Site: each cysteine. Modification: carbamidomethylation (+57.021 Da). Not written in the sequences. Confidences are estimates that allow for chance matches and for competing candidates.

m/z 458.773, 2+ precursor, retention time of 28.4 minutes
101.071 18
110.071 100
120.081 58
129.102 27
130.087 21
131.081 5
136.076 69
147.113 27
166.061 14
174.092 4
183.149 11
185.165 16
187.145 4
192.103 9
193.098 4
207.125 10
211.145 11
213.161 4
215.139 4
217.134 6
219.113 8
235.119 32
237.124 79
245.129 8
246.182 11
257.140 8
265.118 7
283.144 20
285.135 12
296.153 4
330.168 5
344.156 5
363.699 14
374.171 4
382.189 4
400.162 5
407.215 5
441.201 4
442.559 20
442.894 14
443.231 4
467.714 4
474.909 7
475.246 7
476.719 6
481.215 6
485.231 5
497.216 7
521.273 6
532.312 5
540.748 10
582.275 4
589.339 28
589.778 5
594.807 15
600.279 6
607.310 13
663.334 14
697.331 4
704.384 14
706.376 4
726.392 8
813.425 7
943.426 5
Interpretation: VLISEEVK [possible]
Measured neutral mass: 915.531 Da
Interpreted peaks:
147.11  y1
246.18  y2
296.15  y5^2
704.38  y6
213.16  b2
129.10  y1-H2O
130.09  y1-NH3
185.17  a2

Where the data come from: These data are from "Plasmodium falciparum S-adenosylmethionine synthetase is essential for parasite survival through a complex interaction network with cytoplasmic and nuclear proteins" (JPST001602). Sample details: organism: Plasmodium falciparum; strain: NF54; extract: streptavidin pull-down of biotinylated proteins; method: nanoLC-MS/MS Orbitrap Exploris 480 DDA positive mode. The peptides come from proteins digested with trypsin. Fragment ions were generated by HCD.